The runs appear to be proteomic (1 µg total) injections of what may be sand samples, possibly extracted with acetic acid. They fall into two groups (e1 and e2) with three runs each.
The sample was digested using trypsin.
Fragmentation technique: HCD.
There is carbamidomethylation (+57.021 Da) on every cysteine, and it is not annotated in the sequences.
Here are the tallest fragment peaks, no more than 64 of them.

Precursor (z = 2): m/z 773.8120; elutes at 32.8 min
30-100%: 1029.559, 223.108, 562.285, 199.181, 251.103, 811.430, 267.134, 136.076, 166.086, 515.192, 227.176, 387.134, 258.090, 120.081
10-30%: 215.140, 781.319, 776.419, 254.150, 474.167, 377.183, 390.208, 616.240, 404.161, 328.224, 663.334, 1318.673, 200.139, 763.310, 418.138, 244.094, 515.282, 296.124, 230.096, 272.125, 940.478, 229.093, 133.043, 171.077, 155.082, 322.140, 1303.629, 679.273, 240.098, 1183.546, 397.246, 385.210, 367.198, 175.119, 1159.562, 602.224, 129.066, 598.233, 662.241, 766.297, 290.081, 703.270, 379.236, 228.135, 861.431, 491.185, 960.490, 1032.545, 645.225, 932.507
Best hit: SYANNESPCEQTF, near certain
Calculated mass: 1545.6042 Da; Precursor error: +3.4 ppm; Share of listed intensity explained: 39%; Cleavages seen: 6 of 12; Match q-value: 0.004; Observed mass: 1545.609 Da; Cleavage: one end was not made by the enzyme
Annotated peaks: y(1) (166.086), y(2) (267.134), y(6) (781.319), b(2) (251.103), b(3) (322.140), b(6) (679.273), b(7) (766.297), y(3)-H2O (377.183), y(6)-H2O (763.310), b(6)-NH3 (662.241), a(2) (223.108), internal PCE (387.134), internal CEQ (418.138), internal ESPC (474.167), internal PCEQ (515.192), internal PCEQT (616.240), F immonium (120.081), C(cam) immonium (133.043), Y immonium (136.076)